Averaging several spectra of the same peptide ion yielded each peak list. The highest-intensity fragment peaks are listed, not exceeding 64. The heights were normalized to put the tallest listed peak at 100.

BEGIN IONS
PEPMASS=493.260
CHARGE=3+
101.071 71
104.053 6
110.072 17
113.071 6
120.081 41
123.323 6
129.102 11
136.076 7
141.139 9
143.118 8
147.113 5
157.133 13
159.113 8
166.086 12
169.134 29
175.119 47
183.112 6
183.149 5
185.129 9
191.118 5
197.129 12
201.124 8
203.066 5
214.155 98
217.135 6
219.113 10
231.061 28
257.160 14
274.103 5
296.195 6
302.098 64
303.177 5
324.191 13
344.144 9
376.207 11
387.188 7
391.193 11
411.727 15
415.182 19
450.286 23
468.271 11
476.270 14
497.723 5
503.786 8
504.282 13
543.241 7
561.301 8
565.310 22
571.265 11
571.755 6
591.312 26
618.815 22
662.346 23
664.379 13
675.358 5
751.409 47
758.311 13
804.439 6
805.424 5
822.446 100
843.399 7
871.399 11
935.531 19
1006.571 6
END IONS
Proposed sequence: (+57.02)-ALDDAIASVDKFR
Confidence in the match: firm, 98%
Monoisotopic mass: 1476.7573 Da; Intensity explained: 68%; Organism: Escherichia coli
Fragment matches:
101.07 a1
120.08 immonium F
157.13 AI-CO internal
175.12 y1
185.13 AI internal
203.07 DD-CO internal
214.16 a2
231.06 DD internal
302.10 DDA internal
344.14 LDD internal
376.21 y6^2
391.19 DKF internal
411.73 y7^2
415.18 LDDA internal
450.29 y3
468.27 y8^2
503.79 y9^2
543.24 b5
561.30 y10^2
565.31 y4
618.82 y11^2
664.38 y5
675.36 y12^2
751.41 y6
804.44 y7-H2O
805.42 y7-NH3
822.45 y7
935.53 y8
1006.57 y9

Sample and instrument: The sample analysed here came from Escherichia coli. Ions fragmented via HCD.